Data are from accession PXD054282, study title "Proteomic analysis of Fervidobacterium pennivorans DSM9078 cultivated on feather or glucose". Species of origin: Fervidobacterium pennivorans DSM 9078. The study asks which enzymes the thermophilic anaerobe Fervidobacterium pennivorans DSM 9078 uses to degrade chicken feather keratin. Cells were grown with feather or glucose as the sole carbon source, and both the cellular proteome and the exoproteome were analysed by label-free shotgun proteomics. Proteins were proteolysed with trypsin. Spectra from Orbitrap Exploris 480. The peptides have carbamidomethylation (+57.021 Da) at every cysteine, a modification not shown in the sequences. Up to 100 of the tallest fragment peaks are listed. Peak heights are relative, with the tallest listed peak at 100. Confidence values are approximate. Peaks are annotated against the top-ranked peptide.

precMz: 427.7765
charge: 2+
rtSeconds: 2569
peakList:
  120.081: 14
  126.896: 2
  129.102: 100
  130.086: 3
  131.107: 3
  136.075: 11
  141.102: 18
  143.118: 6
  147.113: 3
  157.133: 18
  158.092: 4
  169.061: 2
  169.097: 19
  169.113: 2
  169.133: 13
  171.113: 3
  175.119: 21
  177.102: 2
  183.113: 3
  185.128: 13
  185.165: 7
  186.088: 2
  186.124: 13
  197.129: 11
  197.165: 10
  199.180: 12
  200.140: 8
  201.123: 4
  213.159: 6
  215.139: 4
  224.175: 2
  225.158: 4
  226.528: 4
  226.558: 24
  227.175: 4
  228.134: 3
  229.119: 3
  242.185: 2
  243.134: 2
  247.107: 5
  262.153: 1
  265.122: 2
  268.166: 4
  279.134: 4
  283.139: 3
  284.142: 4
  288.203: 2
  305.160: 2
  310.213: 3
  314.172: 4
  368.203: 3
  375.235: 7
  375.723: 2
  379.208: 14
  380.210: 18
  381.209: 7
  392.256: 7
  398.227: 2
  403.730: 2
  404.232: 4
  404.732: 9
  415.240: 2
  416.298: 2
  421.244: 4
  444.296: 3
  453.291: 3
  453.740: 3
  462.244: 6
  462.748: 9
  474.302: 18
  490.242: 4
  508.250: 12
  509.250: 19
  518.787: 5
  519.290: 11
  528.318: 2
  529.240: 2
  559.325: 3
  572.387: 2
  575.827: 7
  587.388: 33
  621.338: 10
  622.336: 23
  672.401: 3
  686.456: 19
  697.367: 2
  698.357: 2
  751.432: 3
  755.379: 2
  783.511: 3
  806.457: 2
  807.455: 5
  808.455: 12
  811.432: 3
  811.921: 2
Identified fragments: y1 +R 175.12 | y2 +S 262.15 | y3 +I 375.24 | y4 +V 474.30 | y5 +I 587.39 | y6 +V 686.46 | y7 +P 783.51 | y7++ 392.26 | b2 +AP 169.10 | b3 +V 268.17 | y1-NH3 158.09 | a2 141.10 | int PVI 310.21
Candidate peptides:
- APVIVISR: high
Mods: none
Formula: C39H71N11O10
Calculated monoisotopic mass: 853.5385 Da
Error: -0.1 ppm
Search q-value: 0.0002
Observed mass: 853.538 Da
Residues whose order the peaks leave open: none